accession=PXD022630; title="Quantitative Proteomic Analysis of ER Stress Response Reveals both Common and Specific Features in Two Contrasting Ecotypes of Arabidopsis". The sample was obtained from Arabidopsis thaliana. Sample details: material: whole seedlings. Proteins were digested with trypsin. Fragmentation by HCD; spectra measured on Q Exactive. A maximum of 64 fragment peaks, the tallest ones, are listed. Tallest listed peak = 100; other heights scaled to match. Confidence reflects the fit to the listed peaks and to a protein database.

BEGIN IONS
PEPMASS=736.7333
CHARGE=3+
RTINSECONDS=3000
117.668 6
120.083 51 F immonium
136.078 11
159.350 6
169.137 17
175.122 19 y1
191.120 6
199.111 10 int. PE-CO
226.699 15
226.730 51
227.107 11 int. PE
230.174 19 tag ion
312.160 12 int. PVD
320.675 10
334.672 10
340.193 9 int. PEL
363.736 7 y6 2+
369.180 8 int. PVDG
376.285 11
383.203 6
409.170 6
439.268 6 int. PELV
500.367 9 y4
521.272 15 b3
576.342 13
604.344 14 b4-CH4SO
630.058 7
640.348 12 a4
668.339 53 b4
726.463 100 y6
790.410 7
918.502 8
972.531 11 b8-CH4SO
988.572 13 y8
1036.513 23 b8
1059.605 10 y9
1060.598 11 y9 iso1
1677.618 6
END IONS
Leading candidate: (tmt)-SM(ox)GFPVDGLAFDPELVIR (prob. 0.90)
Modified residues: a TMT 6/10/11-plex tag on the N-terminus and oxidation on M2; Elemental formula: C98[13C]4H159N22[15N]O29S; Calculated monoisotopic mass: 2207.1499 Da; Error: +12.7 ppm; Explained intensity: 69%; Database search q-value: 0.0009; Observed mass: 2207.178 Da; Order not shown by the fragments: S1-G3, P5-G8, F11-D12, P13-E14, L15-I17